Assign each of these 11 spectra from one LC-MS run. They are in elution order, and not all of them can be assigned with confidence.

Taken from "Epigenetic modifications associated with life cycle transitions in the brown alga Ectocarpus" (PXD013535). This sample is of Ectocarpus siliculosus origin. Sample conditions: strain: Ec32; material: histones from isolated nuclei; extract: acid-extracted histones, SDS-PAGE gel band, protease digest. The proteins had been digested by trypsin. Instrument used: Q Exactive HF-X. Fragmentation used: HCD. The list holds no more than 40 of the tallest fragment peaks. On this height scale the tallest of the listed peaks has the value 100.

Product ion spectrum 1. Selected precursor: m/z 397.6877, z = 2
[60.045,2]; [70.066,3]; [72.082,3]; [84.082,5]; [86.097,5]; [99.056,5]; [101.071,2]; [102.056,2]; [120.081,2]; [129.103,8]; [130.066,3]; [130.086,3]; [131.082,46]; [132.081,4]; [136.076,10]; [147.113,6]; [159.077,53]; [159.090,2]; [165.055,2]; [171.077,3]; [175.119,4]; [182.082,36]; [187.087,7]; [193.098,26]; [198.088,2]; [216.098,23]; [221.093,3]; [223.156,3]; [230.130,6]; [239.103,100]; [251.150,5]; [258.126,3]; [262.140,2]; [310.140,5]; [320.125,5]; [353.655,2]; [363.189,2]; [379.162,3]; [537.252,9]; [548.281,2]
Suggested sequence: AWSSTDK
Match confidence: 0.90
Precursor mass error: +0.3 ppm
Backbone bonds with an ion: 4 of 6
From protein: MRPL25 domain-containing protein (Esi_0058_0050, D7G4S4)
Stretches of unproven order: A1-W2
Assigned peaks: 147.113 is y1 | 262.140 is y2 | 363.189 is y3 | 537.252 is y5 | 258.126 is b2 | 129.103 is y1-H2O | 130.086 is y1-NH3 | 353.655 is y6-NH3^2 | 230.130 is a2 | 60.045 is Imm-S | 84.082 is Imm-K-NH3 | 159.090 is Imm-W

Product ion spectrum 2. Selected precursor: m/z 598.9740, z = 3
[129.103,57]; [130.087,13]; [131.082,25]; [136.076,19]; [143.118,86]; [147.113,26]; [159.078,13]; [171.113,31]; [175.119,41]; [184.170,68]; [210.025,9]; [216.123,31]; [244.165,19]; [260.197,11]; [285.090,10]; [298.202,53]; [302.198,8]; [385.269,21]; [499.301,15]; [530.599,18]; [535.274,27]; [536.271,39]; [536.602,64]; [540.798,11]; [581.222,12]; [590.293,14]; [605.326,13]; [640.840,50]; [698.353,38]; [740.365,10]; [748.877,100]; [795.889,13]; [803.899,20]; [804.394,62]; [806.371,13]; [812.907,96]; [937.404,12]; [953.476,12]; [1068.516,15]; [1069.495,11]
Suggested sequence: AVQTDAEQHRLELER
Match confidence: 0.99
Precursor mass error: -1.0 ppm
Backbone bonds with an ion: 7 of 14
From protein: DUF4139 domain-containing protein (Esi_0069_0070, D8LRN7)
Stretches of unproven order: A1-V2, Q8-E14
Assigned peaks: 175.119 is y1 | 540.798 is y8^2 | 605.326 is y9^2 | 640.840 is y10^2 | 698.353 is y11^2 | 748.877 is y12^2 | 812.907 is y13^2 | 171.113 is b2 | 740.365 is y12-NH3^2 | 803.899 is y13-H2O^2 | 804.394 is y13-NH3^2 | 143.118 is a2

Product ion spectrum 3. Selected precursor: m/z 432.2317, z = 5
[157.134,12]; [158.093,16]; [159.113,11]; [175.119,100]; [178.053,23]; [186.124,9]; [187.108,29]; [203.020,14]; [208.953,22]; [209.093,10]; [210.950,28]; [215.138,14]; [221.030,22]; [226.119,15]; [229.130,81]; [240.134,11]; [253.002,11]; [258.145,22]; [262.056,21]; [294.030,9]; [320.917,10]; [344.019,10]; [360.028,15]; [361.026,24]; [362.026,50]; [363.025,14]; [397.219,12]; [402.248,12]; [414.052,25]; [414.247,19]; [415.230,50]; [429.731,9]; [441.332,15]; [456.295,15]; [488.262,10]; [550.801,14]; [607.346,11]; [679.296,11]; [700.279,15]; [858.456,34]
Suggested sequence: IESEKEDLINKPDEIKEK
Match confidence: 0.60
Alternatives: something unlisted [0.40]
Assigned peaks: 858.456 is y7 | 429.731 is y7^2 | 550.801 is y9^2 | 607.346 is y10^2 | 258.145 is y2-H2O | 215.138 is a2

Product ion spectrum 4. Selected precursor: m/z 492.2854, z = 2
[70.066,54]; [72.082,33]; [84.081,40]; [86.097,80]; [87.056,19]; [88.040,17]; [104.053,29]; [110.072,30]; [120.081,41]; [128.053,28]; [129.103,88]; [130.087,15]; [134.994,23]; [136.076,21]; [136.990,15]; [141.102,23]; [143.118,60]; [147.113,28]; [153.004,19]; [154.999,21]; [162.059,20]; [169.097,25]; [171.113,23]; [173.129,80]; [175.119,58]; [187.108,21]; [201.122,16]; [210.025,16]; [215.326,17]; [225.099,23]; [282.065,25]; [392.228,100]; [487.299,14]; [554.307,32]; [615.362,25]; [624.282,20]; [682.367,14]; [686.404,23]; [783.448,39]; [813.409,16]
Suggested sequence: SIPAQQALR
Match confidence: 0.99
Precursor mass error: +0.3 ppm
Backbone bonds with an ion: 4 of 8
From protein: KRR-R motif-containing protein 1 (Esi_0021_0005, D7FR23)
Stretches of unproven order: S1-I2, P3-A4, Q6-L8
Assigned peaks: 175.119 is y1 | 487.299 is y4 | 615.362 is y5 | 783.448 is y7 | 392.228 is y7^2 | 201.122 is b2 | 173.129 is a2 | 70.066 is Imm-P | 86.097 is Imm-L/I

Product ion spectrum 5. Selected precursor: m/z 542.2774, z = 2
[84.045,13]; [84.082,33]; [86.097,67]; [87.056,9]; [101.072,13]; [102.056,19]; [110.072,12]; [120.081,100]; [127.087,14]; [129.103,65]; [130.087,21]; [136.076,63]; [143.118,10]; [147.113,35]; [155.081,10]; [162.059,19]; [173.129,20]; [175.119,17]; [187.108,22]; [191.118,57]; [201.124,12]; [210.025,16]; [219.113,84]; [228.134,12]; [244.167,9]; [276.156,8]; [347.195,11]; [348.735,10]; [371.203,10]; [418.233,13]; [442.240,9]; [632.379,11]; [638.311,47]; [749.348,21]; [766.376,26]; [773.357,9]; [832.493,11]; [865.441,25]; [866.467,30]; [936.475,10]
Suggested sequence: FAVQGYAAEK
Match confidence: 0.99
Precursor mass error: +0.5 ppm
Backbone bonds with an ion: 8 of 9
From protein: Mitochondrial carrier family (Esi_0143_0002, D7FKA9)
Stretches of unproven order: G5-Y6
Assigned peaks: 147.113 is y1 | 276.156 is y2 | 347.195 is y3 | 418.233 is y4 | 638.311 is y6 | 766.376 is y7 | 865.441 is y8 | 936.475 is y9 | 219.113 is b2 | 129.103 is y1-H2O | 130.087 is y1-NH3 | 749.348 is y7-NH3 | 191.118 is a2 | 228.134 is int(VQ) | 84.045 is Imm-E-H2O | 84.082 is Imm-K-NH3 | 101.072 is Imm-Q | 102.056 is Imm-E | 120.081 is Imm-F | 136.076 is Imm-Y

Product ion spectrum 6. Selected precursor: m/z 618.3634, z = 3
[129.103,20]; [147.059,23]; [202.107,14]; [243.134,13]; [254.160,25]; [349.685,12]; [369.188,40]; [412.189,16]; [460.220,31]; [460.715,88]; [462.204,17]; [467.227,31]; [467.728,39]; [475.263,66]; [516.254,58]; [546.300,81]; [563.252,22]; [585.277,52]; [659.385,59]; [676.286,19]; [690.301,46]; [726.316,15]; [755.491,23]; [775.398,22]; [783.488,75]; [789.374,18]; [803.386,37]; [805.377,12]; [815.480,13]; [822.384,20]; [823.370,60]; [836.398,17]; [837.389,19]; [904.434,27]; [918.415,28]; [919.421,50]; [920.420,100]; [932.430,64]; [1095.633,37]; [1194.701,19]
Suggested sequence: VFIRPAVPGTGVIAGGSVR
Match confidence: 0.90
Precursor mass error: +0.0 ppm
Backbone bonds with an ion: 6 of 18
From protein: Small ribosomal subunit protein uS5c (rps5, D1J736)
Stretches of unproven order: V1-V7, P8-T10, G15-R19
Assigned peaks: 475.263 is y5 | 546.300 is y6 | 659.385 is y7 | 815.480 is y9 | 783.488 is b7 | 1095.633 is b11 | 1194.701 is b12 | 755.491 is a7

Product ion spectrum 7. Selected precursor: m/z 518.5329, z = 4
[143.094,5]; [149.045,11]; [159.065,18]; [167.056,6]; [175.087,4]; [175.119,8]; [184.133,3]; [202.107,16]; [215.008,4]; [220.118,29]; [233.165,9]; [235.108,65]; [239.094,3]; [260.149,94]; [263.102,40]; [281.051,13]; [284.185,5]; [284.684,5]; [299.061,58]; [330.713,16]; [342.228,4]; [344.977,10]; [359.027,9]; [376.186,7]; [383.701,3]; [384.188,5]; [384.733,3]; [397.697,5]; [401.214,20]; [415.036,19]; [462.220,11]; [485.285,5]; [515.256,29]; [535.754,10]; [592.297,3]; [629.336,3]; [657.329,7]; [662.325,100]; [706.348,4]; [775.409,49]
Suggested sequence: GRDGLSAHEFILDLRPFK
Match confidence: 0.90
Precursor mass error: +0.7 ppm
Backbone bonds with an ion: 6 of 17
From protein: Glycine cleavage system P protein (Esi_0221_0023, D7FRW0)
Stretches of unproven order: G1-A7, L12-D13, L14-K18
Assigned peaks: 330.713 is y5^2 | 657.329 is b7 | 397.697 is b8^2 | 462.220 is b9^2 | 535.754 is b10^2 | 592.297 is b11^2 | 706.348 is b13^2 | 629.336 is a7

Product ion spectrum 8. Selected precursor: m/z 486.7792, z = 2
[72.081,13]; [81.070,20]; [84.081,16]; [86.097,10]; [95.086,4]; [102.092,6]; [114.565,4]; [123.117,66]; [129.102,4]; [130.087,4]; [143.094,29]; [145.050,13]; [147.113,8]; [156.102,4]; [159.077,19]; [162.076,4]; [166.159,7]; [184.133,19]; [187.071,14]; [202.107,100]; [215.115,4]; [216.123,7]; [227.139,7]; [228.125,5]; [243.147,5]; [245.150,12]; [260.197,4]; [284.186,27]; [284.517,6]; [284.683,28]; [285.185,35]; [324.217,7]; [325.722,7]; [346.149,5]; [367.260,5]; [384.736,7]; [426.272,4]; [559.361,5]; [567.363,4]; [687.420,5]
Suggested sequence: DAVQWLIK
Match confidence: 0.90
Precursor mass error: -0.2 ppm
Backbone bonds with an ion: 5 of 7
From protein: DEP domain-containing protein (Esi_0120_0001, D7FIE7)
Stretches of unproven order: D1-A2, W5-L6
Assigned peaks: 147.113 is y1 | 260.197 is y2 | 559.361 is y4 | 687.420 is y5 | 187.071 is b2 | 129.102 is y1-H2O | 130.087 is y1-NH3 | 159.077 is a2 | 72.081 is Imm-V | 84.081 is Imm-K-NH3 | 86.097 is Imm-L/I

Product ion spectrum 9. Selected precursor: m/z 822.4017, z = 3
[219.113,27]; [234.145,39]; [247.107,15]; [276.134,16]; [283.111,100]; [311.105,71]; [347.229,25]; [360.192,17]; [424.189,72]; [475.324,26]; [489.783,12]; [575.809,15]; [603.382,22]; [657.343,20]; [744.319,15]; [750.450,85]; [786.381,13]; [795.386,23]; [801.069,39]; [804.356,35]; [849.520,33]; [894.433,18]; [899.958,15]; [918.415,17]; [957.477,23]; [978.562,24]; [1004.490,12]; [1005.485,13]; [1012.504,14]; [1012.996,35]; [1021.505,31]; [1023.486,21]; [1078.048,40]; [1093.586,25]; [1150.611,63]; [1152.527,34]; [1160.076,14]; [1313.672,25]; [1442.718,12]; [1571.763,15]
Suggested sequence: M[Oxidation]YIQDKVEEYGDEVFQKLSK
Match confidence: 0.99
Precursor mass error: +0.0 ppm
Backbone bonds with an ion: 16 of 19
From protein: ferredoxin--NADP(+) reductase (Esi_0112_0005, D8LCX8)
Stretches of unproven order: M1-Y2, K6-V7, S19-K20
Assigned peaks: 234.145 is y2 | 347.229 is y3 | 475.324 is y4 | 603.382 is y5 | 750.450 is y6 | 849.520 is y7 | 978.562 is y8 | 489.783 is y8^2 | 1093.586 is y9 | 1150.611 is y10 | 575.809 is y10^2 | 1313.672 is y11 | 657.343 is y11^2 | 1442.718 is y12 | 1571.763 is y13 | 786.381 is y13^2 | 899.958 is y15^2 | 957.477 is y16^2 | 1021.505 is y17^2 | 1078.048 is y18^2 | 311.105 is b2 | 424.189 is b3 | 894.433 is b7 | 1023.486 is b8 | 1152.527 is b9 | 744.319 is b12^2 | 1012.504 is y17-H2O^2 | 1012.996 is y17-NH3^2 | 247.107 is b2-CH4SO | 360.192 is b3-CH4SO | 283.111 is a2 | 801.069 is parent-CH4SO^3 | 276.134 is int(FQ)

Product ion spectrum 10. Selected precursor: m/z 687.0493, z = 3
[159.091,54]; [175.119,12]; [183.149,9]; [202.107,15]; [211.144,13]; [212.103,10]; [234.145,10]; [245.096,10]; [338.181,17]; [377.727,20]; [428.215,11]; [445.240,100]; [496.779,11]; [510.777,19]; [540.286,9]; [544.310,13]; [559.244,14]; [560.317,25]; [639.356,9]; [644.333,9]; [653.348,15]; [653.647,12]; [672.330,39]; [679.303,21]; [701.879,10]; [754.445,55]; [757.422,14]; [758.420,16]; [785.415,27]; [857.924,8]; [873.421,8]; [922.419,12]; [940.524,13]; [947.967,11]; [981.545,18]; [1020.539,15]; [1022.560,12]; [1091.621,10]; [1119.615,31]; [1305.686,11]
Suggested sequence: PPSSRPLDGLVWPLVPNSK
Match confidence: 0.90
Precursor mass error: -0.1 ppm
Backbone bonds with an ion: 8 of 18
From protein: Uncharacterized protein (Esi_0000_0251, D8LB55)
Stretches of unproven order: P2-L10, P16-N17, S18-K19
Assigned peaks: 234.145 is y2 | 445.240 is y4 | 544.310 is y5 | 754.445 is y7 | 377.727 is y7^2 | 940.524 is y8 | 981.545 is y18^2 | 1020.539 is b10 | 510.777 is b10^2 | 1119.615 is b11 | 560.317 is b11^2 | 1305.686 is b12 | 653.348 is b12^2 | 701.879 is b13^2 | 758.420 is b14^2 | 428.215 is y4-NH3 | 1022.560 is y9-NH3 | 1091.621 is a11 | 183.149 is int(PL-CO) | 211.144 is int(PL) | 212.103 is int(PN) | 159.091 is Imm-W
Probable co-eluting peptide: SREDALLPM[Oxidation]YLQVAHEFADLHDR (4+), giving 175.119 is y1 | 540.286 is y4 | 559.244 is b5 | 672.330 is b6 | 785.415 is b7 | 873.421 is y7

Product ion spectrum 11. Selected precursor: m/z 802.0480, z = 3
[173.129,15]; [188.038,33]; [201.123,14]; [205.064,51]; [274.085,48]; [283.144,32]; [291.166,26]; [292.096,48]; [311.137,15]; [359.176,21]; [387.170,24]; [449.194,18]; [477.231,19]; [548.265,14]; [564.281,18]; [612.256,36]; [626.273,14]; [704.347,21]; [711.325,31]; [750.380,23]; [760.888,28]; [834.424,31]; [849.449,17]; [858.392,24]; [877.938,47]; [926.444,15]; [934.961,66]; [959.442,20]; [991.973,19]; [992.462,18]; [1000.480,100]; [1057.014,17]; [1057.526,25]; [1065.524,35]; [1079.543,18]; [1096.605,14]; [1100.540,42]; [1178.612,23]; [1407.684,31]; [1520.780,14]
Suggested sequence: GM[Oxidation]SIMNSFINDVFERVAGESGK
Match confidence: 0.99
Precursor mass error: +1.0 ppm
Backbone bonds with an ion: 13 of 21
From protein: Histone H2B (Esi_0037_0094, D7FWI8)
Stretches of unproven order: G1-M2, N10-D11, F13-V16, G18-E19, S20-K22
Assigned peaks: 291.166 is y3 | 477.231 is y5 | 548.265 is y6 | 1079.543 is y10 | 1178.612 is y11 | 1407.684 is y13 | 704.347 is y13^2 | 1520.780 is y14 | 760.888 is y14^2 | 834.424 is y15^2 | 877.938 is y16^2 | 934.961 is y17^2 | 1000.480 is y18^2 | 1057.014 is y19^2 | 1100.540 is y20^2 | 205.064 is b2 | 292.096 is b3 | 926.444 is y17-NH3^2 | 991.973 is y18-NH3^2 | 274.085 is b3-H2O | 387.170 is b4-H2O | 173.129 is int(SI-CO) | 201.123 is int(SI) | 359.176 is int(IMN)
Probable co-eluting peptide: IIGATIVGAGAGDMISEVSVAMQSK (3+), giving 564.281 is y5 | 750.380 is y7 | 849.449 is y8 | 1065.524 is y10 | 1096.605 is b13